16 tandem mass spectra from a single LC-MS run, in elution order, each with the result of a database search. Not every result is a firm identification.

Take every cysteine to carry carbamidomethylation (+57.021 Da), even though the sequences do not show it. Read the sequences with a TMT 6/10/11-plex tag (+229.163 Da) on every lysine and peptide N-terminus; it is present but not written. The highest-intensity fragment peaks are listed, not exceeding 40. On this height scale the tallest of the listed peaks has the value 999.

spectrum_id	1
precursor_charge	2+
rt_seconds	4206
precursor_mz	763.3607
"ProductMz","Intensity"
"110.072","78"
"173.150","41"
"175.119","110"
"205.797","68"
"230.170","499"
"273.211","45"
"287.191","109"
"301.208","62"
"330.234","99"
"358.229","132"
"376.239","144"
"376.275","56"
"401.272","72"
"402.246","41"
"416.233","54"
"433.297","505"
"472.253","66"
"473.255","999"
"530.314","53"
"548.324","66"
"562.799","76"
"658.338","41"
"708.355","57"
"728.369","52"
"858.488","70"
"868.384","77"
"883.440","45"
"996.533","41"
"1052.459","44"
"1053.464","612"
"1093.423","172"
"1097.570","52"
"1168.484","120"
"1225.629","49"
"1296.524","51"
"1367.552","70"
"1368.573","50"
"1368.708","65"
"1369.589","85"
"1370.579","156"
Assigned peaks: 376.275 -> y1 | 433.297 -> y2 | 548.324 -> y3 | 708.355 -> y4 | 868.384 -> y5 | 1053.464 -> y7 | 1168.484 -> y8 | 287.191 -> b1 | 358.229 -> b2 | 473.255 -> b3 | 658.338 -> b5 | 1093.423 -> b8 | 530.314 -> y3-H2O | 330.234 -> a2 | 230.170 -> tag ion
Possible sequences: {"GAN[Deamidated]GQCCDGK": "very high"}
Explained intensity: 68%; Backbone bonds with an ion: 8 of 9; Protein: Delta-like protein (A0A1C6ZZW8)

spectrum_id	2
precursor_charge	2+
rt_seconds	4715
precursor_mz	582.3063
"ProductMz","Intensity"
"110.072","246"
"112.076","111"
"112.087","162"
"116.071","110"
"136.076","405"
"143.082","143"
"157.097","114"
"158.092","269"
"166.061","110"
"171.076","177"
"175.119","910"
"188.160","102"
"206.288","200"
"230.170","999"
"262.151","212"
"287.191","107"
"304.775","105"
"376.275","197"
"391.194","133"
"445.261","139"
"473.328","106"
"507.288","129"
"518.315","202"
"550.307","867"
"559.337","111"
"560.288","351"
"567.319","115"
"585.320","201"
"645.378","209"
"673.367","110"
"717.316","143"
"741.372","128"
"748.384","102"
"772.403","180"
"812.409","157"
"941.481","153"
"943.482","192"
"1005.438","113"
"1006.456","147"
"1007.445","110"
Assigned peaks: 175.119 -> y1 | 262.151 -> y2 | 391.194 -> y3 | 772.403 -> b5 | 158.092 -> y1-NH3 | 112.087 -> imm(R-NH3) | 230.170 -> tag ion
Possible sequences: {"ANLEDESR selected as M+1": "very low"}

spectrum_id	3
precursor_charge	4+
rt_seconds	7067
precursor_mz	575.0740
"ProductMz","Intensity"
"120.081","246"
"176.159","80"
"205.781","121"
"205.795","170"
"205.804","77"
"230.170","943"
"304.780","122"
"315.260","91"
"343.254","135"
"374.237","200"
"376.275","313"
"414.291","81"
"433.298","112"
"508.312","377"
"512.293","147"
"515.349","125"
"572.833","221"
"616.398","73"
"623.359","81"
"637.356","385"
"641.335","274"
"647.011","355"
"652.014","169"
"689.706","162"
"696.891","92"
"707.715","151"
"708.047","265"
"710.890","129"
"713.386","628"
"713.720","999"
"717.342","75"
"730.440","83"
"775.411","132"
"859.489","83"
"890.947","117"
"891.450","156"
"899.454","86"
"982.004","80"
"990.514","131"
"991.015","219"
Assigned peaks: 376.275 -> y1 | 374.237 -> y4++ | 512.293 -> y6++ | 641.335 -> y8++ | 652.014 -> y12+++ | 343.254 -> b1 | 414.291 -> b2 | 508.312 -> b5++ | 572.833 -> b6++ | 637.356 -> b7++ | 710.890 -> b8++ | 775.411 -> b9++ | 616.398 -> y3-NH3 | 730.440 -> y4-NH3 | 859.489 -> y5-NH3 | 315.260 -> a1 | 120.081 -> imm(F) | 230.170 -> tag ion
Possible sequences: {"LAEKDEEFENTRK selected as M+1": "very high"}
Explained intensity: 48%; Backbone bonds with an ion: 8 of 12; Protein: Myosin (A0A023PPQ5)

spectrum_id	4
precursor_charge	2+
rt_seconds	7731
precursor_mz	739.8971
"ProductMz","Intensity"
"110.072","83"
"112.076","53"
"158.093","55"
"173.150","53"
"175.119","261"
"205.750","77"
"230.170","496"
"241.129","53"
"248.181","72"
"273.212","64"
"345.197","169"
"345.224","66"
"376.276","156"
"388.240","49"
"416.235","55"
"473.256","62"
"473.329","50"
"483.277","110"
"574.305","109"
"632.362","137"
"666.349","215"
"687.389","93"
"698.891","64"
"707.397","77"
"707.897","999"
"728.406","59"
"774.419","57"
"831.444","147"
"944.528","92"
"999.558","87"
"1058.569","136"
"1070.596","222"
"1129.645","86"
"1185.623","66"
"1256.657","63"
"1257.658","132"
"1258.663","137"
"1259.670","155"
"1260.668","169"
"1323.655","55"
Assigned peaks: 175.119 -> y1 | 345.197 -> b1 | 416.235 -> b2 | 473.256 -> b3 | 574.305 -> b4 | 687.389 -> b5 | 774.419 -> b6 | 831.444 -> b7 | 944.528 -> b8 | 1058.569 -> b9 | 158.093 -> y1-NH3 | 728.406 -> y7-CH4SO | 999.558 -> y10-CH4SO | 1070.596 -> y11-CH4SO | 388.240 -> a2 | 707.897 -> p-CH4SO++ | 230.170 -> tag ion
Possible sequences: {"DAGTISGLNVM[Oxidation]R": "very high"}
Explained intensity: 59%; Backbone bonds with an ion: 10 of 11; Protein: Endoplasmic reticulum heat shock 70 kDa protein (Q2N1B9)

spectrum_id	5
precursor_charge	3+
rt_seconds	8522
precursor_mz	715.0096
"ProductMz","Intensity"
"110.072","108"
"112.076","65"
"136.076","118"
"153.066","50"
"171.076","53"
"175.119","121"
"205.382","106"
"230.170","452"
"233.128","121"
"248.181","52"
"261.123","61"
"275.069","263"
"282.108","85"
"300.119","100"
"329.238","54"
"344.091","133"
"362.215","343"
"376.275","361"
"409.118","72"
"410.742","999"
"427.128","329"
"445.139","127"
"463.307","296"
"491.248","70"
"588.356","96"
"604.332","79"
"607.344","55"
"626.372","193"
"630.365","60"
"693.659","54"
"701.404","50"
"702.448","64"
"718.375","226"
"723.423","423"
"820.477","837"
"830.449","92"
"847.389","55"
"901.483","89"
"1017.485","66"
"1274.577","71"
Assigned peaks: 175.119 -> y1 | 491.248 -> b2 | 604.332 -> b3 | 718.375 -> b4 | 1017.485 -> b7 | 847.389 -> y9-CH4SO | 230.170 -> tag ion
Possible sequences: {"CTLNPSDLTGTGESAM[Oxidation]SR selected as M+1": "moderate"}

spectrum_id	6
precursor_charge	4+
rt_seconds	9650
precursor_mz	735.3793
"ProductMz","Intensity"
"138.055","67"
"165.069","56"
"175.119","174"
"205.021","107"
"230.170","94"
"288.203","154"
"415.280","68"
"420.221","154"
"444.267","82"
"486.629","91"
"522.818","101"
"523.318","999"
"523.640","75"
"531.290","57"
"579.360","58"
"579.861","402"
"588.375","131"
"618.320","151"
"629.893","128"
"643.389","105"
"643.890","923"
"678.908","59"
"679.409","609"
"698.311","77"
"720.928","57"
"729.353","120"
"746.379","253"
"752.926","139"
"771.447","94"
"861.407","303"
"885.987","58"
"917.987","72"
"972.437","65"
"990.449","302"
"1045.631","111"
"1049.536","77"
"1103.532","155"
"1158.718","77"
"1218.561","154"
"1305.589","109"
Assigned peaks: 175.119 -> y1 | 288.203 -> y2 | 531.290 -> y4 | 618.320 -> y5 | 746.379 -> y6 | 861.407 -> y7 | 990.449 -> y8 | 1103.532 -> y9 | 1218.561 -> y10 | 1305.589 -> y11 | 415.280 -> b3++ | 1045.631 -> b5 | 523.318 -> b5++ | 1158.718 -> b6 | 579.861 -> b6++ | 643.890 -> b7++ | 679.409 -> b8++ | 752.926 -> b9++ | 917.987 -> b12++ | 729.353 -> y6-NH3 | 972.437 -> y8-H2O | 230.170 -> tag ion
Possible sequences: {"KLETDIQAM[Oxidation]QSDLEDQSNELR selected as M+1": "very high"}
Explained intensity: 78%; Backbone bonds with an ion: 16 of 20; Protein: Myosin (A0A023PPQ5)

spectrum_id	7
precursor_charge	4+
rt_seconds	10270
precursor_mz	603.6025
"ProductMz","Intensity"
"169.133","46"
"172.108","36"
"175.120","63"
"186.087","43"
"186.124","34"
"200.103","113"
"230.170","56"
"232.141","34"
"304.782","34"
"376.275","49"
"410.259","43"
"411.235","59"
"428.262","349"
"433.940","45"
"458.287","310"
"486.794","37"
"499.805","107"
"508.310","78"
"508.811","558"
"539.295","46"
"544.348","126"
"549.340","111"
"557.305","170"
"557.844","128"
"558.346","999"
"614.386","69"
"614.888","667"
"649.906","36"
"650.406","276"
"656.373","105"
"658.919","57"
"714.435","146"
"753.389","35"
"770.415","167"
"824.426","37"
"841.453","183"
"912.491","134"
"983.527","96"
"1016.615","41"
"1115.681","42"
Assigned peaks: 175.120 -> y1 | 232.141 -> y2 | 428.262 -> y4 | 557.305 -> y5 | 656.373 -> y6 | 770.415 -> y7 | 841.453 -> y8 | 912.491 -> y9 | 983.527 -> y10 | 458.287 -> b5++ | 1016.615 -> b6 | 508.811 -> b6++ | 1115.681 -> b7 | 558.346 -> b7++ | 614.888 -> b8++ | 650.406 -> b9++ | 714.435 -> b10++ | 411.235 -> y4-NH3 | 539.295 -> y5-H2O | 753.389 -> y7-NH3 | 824.426 -> y8-NH3 | 499.805 -> b6-H2O++ | 549.340 -> b7-H2O++ | 172.108 -> internal AQ-CO | 186.087 -> internal AN | 200.103 -> internal AQ | 230.170 -> tag ion
Possible sequences: {"KAAADTVLAQAAANVEPVGR selected as M+1": "very high"}
Explained intensity: 86%; Backbone bonds with an ion: 14 of 19; Protein: Guanine nucleotide-binding protein subunit beta (A0A8F3BZR8)

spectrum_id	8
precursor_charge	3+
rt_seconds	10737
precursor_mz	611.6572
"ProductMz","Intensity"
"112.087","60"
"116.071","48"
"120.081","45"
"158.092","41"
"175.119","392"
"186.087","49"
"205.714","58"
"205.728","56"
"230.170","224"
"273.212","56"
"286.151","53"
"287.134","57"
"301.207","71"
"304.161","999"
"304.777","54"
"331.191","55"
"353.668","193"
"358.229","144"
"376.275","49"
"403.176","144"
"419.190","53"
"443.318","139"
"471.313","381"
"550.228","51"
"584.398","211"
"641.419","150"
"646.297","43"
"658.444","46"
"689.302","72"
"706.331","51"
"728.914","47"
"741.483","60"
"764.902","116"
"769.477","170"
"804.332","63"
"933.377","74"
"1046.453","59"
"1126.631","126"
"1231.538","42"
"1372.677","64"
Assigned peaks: 175.119 -> y1 | 304.161 -> y2 | 419.190 -> y3 | 706.331 -> y5 | 353.668 -> y5++ | 301.207 -> b1 | 358.229 -> b2 | 471.313 -> b3 | 584.398 -> b4 | 641.419 -> b5 | 769.477 -> b6 | 1126.631 -> b9 | 764.902 -> b12++ | 158.092 -> y1-NH3 | 286.151 -> y2-H2O | 287.134 -> y2-NH3 | 689.302 -> y5-NH3 | 804.332 -> y6-NH3 | 933.377 -> y7-NH3 | 1046.453 -> y8-NH3 | 1231.538 -> y10-NH3 | 273.212 -> a1 | 443.318 -> a3 | 741.483 -> a6 | 186.087 -> internal GQ | 403.176 -> internal DMR | 112.087 -> imm(R-NH3) | 230.170 -> tag ion
Possible sequences: {"AGILGQLEDMRDER selected as M+1": "very high"}
Explained intensity: 87%; Backbone bonds with an ion: 10 of 13; Protein: Myosin (A0A023PPQ5)

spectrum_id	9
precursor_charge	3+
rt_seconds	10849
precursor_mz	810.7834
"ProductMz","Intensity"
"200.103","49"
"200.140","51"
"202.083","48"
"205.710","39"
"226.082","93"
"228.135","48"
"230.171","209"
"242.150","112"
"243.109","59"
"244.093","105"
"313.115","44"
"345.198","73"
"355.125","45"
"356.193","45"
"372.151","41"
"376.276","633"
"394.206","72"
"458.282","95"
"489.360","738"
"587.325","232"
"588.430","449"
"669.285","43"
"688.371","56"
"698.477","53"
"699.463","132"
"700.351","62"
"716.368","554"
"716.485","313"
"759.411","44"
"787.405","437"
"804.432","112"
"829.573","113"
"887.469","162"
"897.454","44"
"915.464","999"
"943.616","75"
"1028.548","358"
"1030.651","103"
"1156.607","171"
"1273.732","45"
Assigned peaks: 376.276 -> y1 | 489.360 -> y2 | 588.430 -> y3 | 716.485 -> y4 | 829.573 -> y5 | 943.616 -> y6 | 1030.651 -> y7 | 1273.732 -> y9 | 345.198 -> b1 | 458.282 -> b2 | 587.325 -> b3 | 716.368 -> b4 | 787.405 -> b5 | 915.464 -> b6 | 1028.548 -> b7 | 1156.607 -> b8 | 698.477 -> y4-H2O | 699.463 -> y4-NH3 | 897.454 -> b6-H2O | 688.371 -> a4 | 759.411 -> a5 | 887.469 -> a6 | 200.103 -> internal AQ | 200.140 -> internal NL-CO | 202.083 -> internal SN | 226.082 -> internal NE-H2O | 228.135 -> internal NL | 242.150 -> internal QI | 243.109 -> internal QN | 244.093 -> internal NE | 356.193 -> internal IQN | 372.151 -> internal QNE | 230.171 -> tag ion
Possible sequences: {"DLEEAQIQNESNLQVIK selected as M+1": "very high"}
Explained intensity: 94%; Backbone bonds with an ion: 15 of 16; Protein: Myosin (A0A023PPQ5)

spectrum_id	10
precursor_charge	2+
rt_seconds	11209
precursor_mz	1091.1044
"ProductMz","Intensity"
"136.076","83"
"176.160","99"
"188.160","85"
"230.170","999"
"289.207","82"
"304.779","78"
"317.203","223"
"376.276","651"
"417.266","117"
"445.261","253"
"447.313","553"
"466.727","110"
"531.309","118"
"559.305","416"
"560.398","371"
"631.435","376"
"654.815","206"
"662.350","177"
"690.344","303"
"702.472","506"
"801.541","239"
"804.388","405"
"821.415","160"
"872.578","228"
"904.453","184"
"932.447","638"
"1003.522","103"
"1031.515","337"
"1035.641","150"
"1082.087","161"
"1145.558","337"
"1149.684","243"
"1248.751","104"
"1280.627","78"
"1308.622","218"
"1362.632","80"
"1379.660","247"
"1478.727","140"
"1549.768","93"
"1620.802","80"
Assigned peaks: 376.276 -> y1 | 447.313 -> y2 | 560.398 -> y3 | 631.435 -> y4 | 702.472 -> y5 | 801.541 -> y6 | 872.578 -> y7 | 1035.641 -> y8 | 1149.684 -> y9 | 1248.751 -> y10 | 317.203 -> b1 | 445.261 -> b2 | 559.305 -> b3 | 690.344 -> b4 | 804.388 -> b5 | 932.447 -> b6 | 1031.515 -> b7 | 1145.558 -> b8 | 1308.622 -> b9 | 1379.660 -> b10 | 1478.727 -> b11 | 1549.768 -> b12 | 1620.802 -> b13 | 1362.632 -> b10-NH3 | 289.207 -> a1 | 417.266 -> a2 | 531.309 -> a3 | 662.350 -> a4 | 904.453 -> a6 | 1003.522 -> a7 | 1280.627 -> a9 | 1082.087 -> p-NH3++ | 136.076 -> imm(Y) | 230.170 -> tag ion
Possible sequences: {"SQNMNQVNYAVAALAK selected as M+1": "very high"}
Explained intensity: 93%; Backbone bonds with an ion: 15 of 15

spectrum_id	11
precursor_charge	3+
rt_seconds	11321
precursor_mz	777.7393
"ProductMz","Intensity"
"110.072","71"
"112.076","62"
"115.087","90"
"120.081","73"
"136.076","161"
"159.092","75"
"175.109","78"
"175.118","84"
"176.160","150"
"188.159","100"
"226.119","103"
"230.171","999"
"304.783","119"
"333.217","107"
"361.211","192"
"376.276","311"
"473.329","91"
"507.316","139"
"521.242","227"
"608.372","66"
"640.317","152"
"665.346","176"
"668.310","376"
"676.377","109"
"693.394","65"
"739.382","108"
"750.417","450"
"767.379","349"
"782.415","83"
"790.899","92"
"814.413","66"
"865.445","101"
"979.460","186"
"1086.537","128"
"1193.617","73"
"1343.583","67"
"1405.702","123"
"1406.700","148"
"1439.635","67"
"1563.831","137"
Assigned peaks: 376.276 -> y1 | 507.316 -> y2 | 693.394 -> y3 | 750.417 -> y4 | 865.445 -> y5 | 676.377 -> y7++ | 1563.831 -> y9 | 782.415 -> y9++ | 361.211 -> b1 | 521.242 -> b2 | 668.310 -> b3 | 767.379 -> b4 | 979.460 -> b6 | 790.899 -> b9++ | 333.217 -> a1 | 640.317 -> a3 | 739.382 -> a4 | 814.413 -> internal PDEKD | 120.081 -> imm(F) | 159.092 -> imm(W) | 230.171 -> tag ion
Possible sequences: {"MCFVPDEKDGWMK selected as M+1": "very high"}
Explained intensity: 69%; Backbone bonds with an ion: 10 of 12

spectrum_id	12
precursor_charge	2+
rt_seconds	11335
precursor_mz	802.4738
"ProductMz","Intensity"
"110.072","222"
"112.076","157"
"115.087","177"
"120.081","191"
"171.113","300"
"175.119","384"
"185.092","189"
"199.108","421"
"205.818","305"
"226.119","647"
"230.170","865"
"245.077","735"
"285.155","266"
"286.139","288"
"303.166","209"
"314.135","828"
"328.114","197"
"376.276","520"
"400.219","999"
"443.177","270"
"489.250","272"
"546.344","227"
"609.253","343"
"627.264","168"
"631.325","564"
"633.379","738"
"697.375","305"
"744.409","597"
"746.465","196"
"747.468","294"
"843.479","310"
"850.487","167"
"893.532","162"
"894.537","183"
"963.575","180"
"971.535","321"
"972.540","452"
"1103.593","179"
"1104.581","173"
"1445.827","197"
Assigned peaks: 175.119 -> y1 | 850.487 -> b6 | 963.575 -> b7 | 230.170 -> tag ion
Possible sequences: {"TGLSYVLPAQLGR": "moderate"}

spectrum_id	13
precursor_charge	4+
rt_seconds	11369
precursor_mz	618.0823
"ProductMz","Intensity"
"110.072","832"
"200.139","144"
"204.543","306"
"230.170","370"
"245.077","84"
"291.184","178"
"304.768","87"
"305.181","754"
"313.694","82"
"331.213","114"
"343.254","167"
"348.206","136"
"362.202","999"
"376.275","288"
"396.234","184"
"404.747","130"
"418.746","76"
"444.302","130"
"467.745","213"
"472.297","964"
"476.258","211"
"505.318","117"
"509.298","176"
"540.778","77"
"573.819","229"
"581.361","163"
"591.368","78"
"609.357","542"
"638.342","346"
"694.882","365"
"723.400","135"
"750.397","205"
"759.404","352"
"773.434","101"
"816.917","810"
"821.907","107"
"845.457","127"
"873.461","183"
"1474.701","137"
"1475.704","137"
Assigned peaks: 376.275 -> y1 | 505.318 -> y2 | 331.213 -> y3++ | 509.298 -> y6++ | 573.819 -> y7++ | 638.342 -> y8++ | 694.882 -> y9++ | 759.404 -> y10++ | 816.917 -> y11++ | 873.461 -> y12++ | 343.254 -> b1 | 472.297 -> b2 | 609.357 -> b3 | 305.181 -> b3++ | 723.400 -> b4 | 362.202 -> b4++ | 418.746 -> b5++ | 476.258 -> b6++ | 540.778 -> b7++ | 773.434 -> y4-NH3 | 750.397 -> y10-H2O++ | 467.745 -> b6-NH3++ | 444.302 -> a2 | 581.361 -> a3 | 245.077 -> internal DE | 110.072 -> imm(H) | 230.170 -> tag ion
Possible sequences: {"LEHNIDELEENLEREK selected as M+1": "very high"}
Explained intensity: 83%; Backbone bonds with an ion: 13 of 15; Protein: Myosin (A0A023PPQ5)

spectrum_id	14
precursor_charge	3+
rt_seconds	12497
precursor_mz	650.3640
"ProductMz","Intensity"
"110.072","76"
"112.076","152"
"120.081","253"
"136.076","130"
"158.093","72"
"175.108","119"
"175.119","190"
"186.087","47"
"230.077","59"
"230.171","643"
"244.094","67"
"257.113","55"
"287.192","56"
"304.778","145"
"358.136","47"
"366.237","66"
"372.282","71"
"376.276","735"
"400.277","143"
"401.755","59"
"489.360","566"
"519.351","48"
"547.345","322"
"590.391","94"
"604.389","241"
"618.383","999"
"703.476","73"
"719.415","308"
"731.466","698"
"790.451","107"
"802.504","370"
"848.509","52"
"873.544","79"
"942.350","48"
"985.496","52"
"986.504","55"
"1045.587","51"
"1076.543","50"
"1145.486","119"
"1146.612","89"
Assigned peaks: 376.276 -> y1 | 489.360 -> y2 | 604.389 -> y3 | 719.415 -> y4 | 790.451 -> y5 | 1076.543 -> y8 | 287.192 -> b1 | 400.277 -> b2 | 547.345 -> b3 | 618.383 -> b4 | 731.466 -> b5 | 802.504 -> b6 | 873.544 -> b7 | 1045.587 -> b9 | 372.282 -> a2 | 519.351 -> a3 | 590.391 -> a4 | 703.476 -> a5 | 158.093 -> internal NA-CO | 186.087 -> internal NA | 230.077 -> internal DN | 244.094 -> internal AGD | 358.136 -> internal AGDN | 120.081 -> imm(F) | 230.171 -> tag ion
Possible sequences: {"GIFALAAGDNADN[Deamidated]LK": "very high"}
Explained intensity: 82%; Backbone bonds with an ion: 13 of 14; Protein: Myohemerythrin (A0A411F675)

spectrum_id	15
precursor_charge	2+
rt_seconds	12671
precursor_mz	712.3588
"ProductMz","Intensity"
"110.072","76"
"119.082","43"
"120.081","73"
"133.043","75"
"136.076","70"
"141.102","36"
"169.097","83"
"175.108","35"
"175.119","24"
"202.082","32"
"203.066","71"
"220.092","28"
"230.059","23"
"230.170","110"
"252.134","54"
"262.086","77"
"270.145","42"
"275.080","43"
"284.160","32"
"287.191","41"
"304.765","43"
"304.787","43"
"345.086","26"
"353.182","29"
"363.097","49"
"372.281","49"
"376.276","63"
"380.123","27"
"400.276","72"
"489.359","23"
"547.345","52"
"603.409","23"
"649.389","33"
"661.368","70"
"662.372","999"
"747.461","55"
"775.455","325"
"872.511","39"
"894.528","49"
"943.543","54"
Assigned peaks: 220.092 -> y2 | 380.123 -> y3 | 287.191 -> b1 | 400.276 -> b2 | 547.345 -> b3 | 662.372 -> b4 | 775.455 -> b5 | 872.511 -> b6 | 943.543 -> b7 | 202.082 -> y2-H2O | 203.066 -> y2-NH3 | 363.097 -> y3-NH3 | 372.281 -> a2 | 747.461 -> a5 | 141.102 -> internal PA-CO | 169.097 -> internal PA | 252.134 -> internal PAT-H2O | 262.086 -> internal TC | 270.145 -> internal PAT | 275.080 -> internal CN | 120.081 -> imm(F) | 133.043 -> imm(C(cam)) | 230.170 -> tag ion
Possible sequences: {"GIFDIPATCNS": "very high"}
Explained intensity: 78%; Backbone bonds with an ion: 9 of 10; Protein: Ependymin-related protein 4.10 (A0A411F674); Cleavage: one end was not made by the enzyme

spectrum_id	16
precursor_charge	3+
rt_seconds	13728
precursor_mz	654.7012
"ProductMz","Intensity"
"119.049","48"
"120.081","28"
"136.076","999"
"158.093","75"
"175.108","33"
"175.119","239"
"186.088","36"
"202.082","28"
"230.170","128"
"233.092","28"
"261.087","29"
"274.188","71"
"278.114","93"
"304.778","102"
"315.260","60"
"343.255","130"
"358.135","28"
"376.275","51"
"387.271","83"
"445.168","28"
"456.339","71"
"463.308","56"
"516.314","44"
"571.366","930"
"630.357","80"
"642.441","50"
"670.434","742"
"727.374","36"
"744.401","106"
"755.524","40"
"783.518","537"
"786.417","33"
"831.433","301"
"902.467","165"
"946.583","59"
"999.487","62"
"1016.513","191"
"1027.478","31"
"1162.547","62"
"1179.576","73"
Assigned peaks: 376.275 -> y1 | 463.308 -> y2 | 343.255 -> b1 | 786.417 -> b5 | 315.260 -> a1 | 230.170 -> tag ion
Possible sequences: {"LQDAESQLEAALSK selected as M+1": "very low", "LQDAESQ[Deamidated]LEAALSK": "very low"}
A deamidated peptide is hard to tell from a heavier isotope of the unmodified one.

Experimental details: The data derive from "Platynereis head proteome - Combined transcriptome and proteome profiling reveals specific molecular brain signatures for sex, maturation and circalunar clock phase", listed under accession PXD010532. The sample is from Platynereis dumerilii. Pools of 6 heads; protein recovered from RNA-column flow-through, acetone precipitation, FASP trypsin digestion, TMT sixplex labelling, multiplexed; nano-RSLC C18 4 h gradient on Q Exactive Orbitrap, data-dependent acquisition. Sample conditions: material: head; time: immature; mixed in run: new moon and free-running full moon, immature heads. The enzyme used for digestion was trypsin. Note that the data were acquired on Q Exactive with HCD fragmentation.